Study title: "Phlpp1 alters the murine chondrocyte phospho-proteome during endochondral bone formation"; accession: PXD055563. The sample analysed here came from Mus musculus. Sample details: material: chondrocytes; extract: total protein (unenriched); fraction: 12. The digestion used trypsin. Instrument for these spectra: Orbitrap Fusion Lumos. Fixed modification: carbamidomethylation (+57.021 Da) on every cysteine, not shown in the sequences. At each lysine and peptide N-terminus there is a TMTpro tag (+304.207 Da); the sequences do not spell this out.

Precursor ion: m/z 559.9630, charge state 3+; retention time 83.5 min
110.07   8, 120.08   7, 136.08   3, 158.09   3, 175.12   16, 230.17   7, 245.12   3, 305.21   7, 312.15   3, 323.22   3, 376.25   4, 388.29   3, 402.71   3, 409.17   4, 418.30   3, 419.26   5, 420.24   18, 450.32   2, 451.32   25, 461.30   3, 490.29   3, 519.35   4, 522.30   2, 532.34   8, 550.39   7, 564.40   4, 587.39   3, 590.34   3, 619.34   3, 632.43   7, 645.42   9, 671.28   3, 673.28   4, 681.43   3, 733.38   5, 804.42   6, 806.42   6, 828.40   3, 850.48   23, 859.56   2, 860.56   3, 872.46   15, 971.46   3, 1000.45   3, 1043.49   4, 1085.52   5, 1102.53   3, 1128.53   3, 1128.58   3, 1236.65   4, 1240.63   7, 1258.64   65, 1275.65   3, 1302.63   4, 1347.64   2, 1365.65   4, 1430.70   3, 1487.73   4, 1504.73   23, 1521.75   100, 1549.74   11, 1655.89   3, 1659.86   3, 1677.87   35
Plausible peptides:
- DLGTDSQIFISR, carrying a sodium ion in place of a proton (+21.982 Da) at an undetermined site: high
Protein match: Rab GDP dissociation inhibitor beta (Gdi2, Q61598)
Organism: Mus musculus
Observed mass: 1676.867 Da
Ions assigned:
110.07   8 <unknown>, 120.08   7 <imm F>, 136.08   3 <unknown>, 158.09   3 <y1-NH3>, 175.12   16 <y1>, 230.17   7 <unknown>, 245.12   3 <y2-NH3>, 305.21   7 <tag ion>, 312.15   3 <unknown>, 323.22   3 <unknown>, 376.25   4 <unknown>, 388.29   3 <unknown>, 402.71   3 <unknown>, 409.17   4 <int LGTD(na)>, 418.30   3 <unknown>, 419.26   5 <unknown>, 420.24   18 <b1>, 450.32   2 <unknown>, 451.32   25 <unknown>, 461.30   3 <unknown>, 490.29   3 <unknown>, 519.35   4 <unknown>, 522.30   2 <y4>, 532.34   8 <unknown>, 550.39   7 <unknown>, 564.40   4 <unknown>, 587.39   3 <unknown>, 590.34   3 <b3>, 619.34   3 <unknown>, 632.43   7 <unknown>, 645.42   9 <unknown>, 671.28   3 <unknown>, 673.28   4 <unknown>, 681.43   3 <unknown>, 733.38   5 <unknown>, 804.42   6 <unknown>, 806.42   6 <unknown>, 828.40   3 <b5>, 850.48   23 <y7>, 859.56   2 <unknown>, 860.56   3 <unknown>, 872.46   15 <unknown>, 971.46   3 <unknown>, 1000.45   3 <unknown>, 1043.49   4 <b7>, 1085.52   5 <unknown>, 1102.53   3 <unknown>, 1128.53   3 <y10-NH3>, 1128.58   3 <unknown>, 1236.65   4 <unknown>, 1240.63   7 <y11-H2O>, 1258.64   65 <y11>, 1275.65   3 <unknown>, 1302.63   4 <unknown>, 1347.64   2 <unknown>, 1365.65   4 <unknown>, 1430.70   3 <unknown>, 1487.73   4 <unknown>, 1504.73   23 <unknown>, 1521.75   100 <unknown>, 1549.74   11 <unknown>, 1655.89   3 <unknown>, 1659.86   3 <unknown>, 1677.87   35 <precursor>